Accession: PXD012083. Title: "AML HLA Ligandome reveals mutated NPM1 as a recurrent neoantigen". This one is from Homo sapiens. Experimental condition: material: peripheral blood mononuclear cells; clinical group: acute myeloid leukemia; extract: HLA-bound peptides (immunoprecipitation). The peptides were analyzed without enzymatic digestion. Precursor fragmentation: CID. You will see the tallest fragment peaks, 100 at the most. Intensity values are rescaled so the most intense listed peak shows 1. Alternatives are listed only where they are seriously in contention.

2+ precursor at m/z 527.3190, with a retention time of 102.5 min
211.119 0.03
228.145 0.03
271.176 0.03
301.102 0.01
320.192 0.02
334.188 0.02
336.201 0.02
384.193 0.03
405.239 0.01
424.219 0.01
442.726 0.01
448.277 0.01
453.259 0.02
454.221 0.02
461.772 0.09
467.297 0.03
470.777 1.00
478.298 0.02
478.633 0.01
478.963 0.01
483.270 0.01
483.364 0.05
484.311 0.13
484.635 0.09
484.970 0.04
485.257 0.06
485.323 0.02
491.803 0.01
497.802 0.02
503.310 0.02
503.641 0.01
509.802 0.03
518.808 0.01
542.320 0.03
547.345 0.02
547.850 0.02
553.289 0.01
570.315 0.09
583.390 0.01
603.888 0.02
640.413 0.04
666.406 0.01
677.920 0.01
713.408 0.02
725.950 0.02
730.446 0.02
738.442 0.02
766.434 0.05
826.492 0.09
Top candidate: ARWGVPVRL
Estimated confidence: near certain, 99%
Calculated mass: 1052.6243 Da | Error: -0.8 ppm | Matched intensity: 27% | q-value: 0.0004 | Species: Homo sapiens | Stretches of unproven order: none
Peak identities:
| m/z | ion |
|---|---|
| 583.390 | y5 |
| 640.413 | y6 |
| 826.492 | y7 |
| 491.803 | y8^2 |
| 228.145 | b2 |
| 570.315 | b5 |
| 334.188 | b6^2 |
| 766.434 | b7 |
| 461.772 | b8^2 |
| 271.176 | y2-NH3 |
| 467.297 | y4-NH3 |
| 405.239 | y7-NH3^2 |
| 211.119 | b2-NH3 |
| 454.221 | b4-NH3 |
| 553.289 | b5-NH3 |
| 453.259 | b8-NH3^2 |
| 542.320 | a5 |
| 738.442 | a7 |
| 518.808 | p-NH3^2 |